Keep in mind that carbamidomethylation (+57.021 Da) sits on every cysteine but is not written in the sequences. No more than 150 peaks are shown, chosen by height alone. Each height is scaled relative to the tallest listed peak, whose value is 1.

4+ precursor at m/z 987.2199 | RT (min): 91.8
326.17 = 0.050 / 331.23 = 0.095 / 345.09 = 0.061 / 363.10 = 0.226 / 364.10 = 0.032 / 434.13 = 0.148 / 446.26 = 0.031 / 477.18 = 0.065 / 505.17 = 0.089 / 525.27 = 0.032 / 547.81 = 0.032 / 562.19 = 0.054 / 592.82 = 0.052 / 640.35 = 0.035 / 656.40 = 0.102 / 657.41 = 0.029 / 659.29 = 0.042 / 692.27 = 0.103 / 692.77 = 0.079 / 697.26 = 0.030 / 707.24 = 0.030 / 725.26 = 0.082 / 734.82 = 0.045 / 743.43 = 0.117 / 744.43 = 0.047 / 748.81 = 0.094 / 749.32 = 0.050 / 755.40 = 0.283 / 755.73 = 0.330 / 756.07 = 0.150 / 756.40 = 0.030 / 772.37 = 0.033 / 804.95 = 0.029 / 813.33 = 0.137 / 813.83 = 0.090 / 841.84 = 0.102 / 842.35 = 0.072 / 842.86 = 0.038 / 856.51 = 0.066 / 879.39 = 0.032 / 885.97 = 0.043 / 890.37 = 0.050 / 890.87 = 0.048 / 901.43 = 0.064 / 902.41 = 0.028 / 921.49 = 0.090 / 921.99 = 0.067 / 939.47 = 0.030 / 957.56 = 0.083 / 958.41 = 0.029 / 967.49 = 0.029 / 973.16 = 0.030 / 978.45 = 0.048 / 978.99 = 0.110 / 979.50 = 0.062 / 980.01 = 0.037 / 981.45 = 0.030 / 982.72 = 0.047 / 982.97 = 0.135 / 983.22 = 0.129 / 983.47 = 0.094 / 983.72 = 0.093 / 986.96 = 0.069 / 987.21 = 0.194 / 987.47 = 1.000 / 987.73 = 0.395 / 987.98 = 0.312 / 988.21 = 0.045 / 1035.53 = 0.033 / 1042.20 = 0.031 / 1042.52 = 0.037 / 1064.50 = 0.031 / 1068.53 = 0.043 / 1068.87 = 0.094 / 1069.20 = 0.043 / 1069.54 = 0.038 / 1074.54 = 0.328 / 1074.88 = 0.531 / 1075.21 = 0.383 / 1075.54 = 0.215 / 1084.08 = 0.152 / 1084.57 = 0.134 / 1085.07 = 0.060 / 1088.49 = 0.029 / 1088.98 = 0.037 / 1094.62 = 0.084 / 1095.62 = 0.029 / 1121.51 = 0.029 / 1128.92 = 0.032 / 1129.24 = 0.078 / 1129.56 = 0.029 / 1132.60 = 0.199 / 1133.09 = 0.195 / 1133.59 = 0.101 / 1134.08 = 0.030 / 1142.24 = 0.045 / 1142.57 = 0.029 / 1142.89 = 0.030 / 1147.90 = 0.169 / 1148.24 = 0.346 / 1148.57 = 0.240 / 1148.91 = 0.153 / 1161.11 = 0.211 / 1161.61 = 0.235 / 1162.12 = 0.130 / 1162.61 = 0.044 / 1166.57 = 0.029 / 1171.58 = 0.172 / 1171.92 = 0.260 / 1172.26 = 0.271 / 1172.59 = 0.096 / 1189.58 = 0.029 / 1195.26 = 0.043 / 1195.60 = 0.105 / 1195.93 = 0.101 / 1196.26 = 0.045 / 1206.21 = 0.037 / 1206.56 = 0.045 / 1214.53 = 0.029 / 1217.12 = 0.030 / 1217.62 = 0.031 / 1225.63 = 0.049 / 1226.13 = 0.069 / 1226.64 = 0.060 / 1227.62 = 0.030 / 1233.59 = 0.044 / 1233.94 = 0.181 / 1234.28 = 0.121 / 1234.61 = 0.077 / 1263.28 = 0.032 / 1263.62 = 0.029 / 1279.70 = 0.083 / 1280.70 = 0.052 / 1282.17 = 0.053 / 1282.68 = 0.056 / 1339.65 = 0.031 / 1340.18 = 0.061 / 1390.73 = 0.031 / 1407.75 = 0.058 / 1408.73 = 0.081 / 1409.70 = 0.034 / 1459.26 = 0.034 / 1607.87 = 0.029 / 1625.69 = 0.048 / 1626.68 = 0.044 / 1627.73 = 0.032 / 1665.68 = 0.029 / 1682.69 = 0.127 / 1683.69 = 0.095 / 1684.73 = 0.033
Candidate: CSDAAGYPHATHDLEGPPLDAYSIQGQHTISPLDLAK
Confidence: 99%
Alternatives: none
Modifications: only the fixed ones | Chemical formula: C172H261N47O58S | Error: -3.4 ppm
Peak assignments:
- internal PLD, 326.17
- y3+, 331.23
- b3-H2O+, 345.09
- b3+, 363.10
- b3+ isotope, 364.10
- b4+, 434.13
- y4+, 446.26
- b5+, 505.17
- y10++, 547.81
- b6+, 562.19
- y12++, 640.35
- y6+, 656.40
- y6+ isotope, 657.41
- internal PHATHD, 659.29
- b13++, 692.27
- a7+, 697.26
- b7-H2O+, 707.24
- b7+, 725.26
- y7+, 743.43
- b14++, 748.81
- b14++ isotope, 749.32
- y21+++, 755.40
- y21+++ isotope, 755.73
- y21+++ 2nd isotope, 756.07
- y21+++ 3rd isotope, 756.40
- b15++, 813.33
- b15++ isotope, 813.83
- b16++, 841.84
- b16++ isotope, 842.35
- b16++ 2nd isotope, 842.86
- y8+, 856.51
- y16++, 885.97
- b17++, 890.37
- b17++ isotope, 890.87
- y17++, 921.49
- y17++ isotope, 921.99
- y9+, 957.56
- y18++, 978.99
- precursor-H2O++++, 982.72
- precursor-NH3++++, 982.97
- precursor-NH3++++ isotope, 983.22
- precursor-NH3++++ 2nd isotope, 983.47
- precursor-NH3++++ 3rd isotope, 983.72
- y19++, 1035.53
- y29+++, 1042.20
- y30+++, 1074.54
- y30+++ isotope, 1074.88
- y30+++ 2nd isotope, 1075.21
- y30+++ 3rd isotope, 1075.54
- y20++, 1084.08
- y20++ isotope, 1084.57
- y20++ 2nd isotope, 1085.07
- b21++, 1088.49
- b21++ isotope, 1088.98
- y10+, 1094.62
- y10+ isotope, 1095.62
- y31+++, 1128.92
- y21++, 1132.60
- y21++ isotope, 1133.09
- y21++ 2nd isotope, 1133.59
- y32+++, 1147.90
- y32+++ isotope, 1148.24
- y32+++ 2nd isotope, 1148.57
- y32+++ 3rd isotope, 1148.91
- y22++, 1161.11
- y22++ isotope, 1161.61
- y33+++, 1171.58
- y33+++ isotope, 1171.92
- y33+++ 2nd isotope, 1172.26
- y33+++ 3rd isotope, 1172.59
- y34+++, 1195.26
- y34+++ isotope, 1195.60
- y34+++ 2nd isotope, 1195.93
- y34+++ 3rd isotope, 1196.26
- y23-NH3++, 1217.12
- y23-NH3++ isotope, 1217.62
- y23++, 1225.63
- y23++ isotope, 1226.13
- y23++ 2nd isotope, 1226.64
- y35+++, 1233.59
- y12+, 1279.70
- y12+ isotope, 1280.70
- y24++, 1282.17
- y24++ isotope, 1282.68
- y13-NH3+, 1390.73
- y13+, 1407.75
- y15+, 1607.87
- b15+, 1625.69
- b16+, 1682.69
- b16+ isotope, 1683.69

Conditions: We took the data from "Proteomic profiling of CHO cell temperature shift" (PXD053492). The biological material was derived from Cricetulus griseus. Recorded for this sample: strain: CHO-K1 (monoclonal antibody producing); material: cells; medium: SFM-II; treatment: temperature shift to 31 °C. The protease used was trypsin. Instrument: Orbitrap Eclipse, HCD.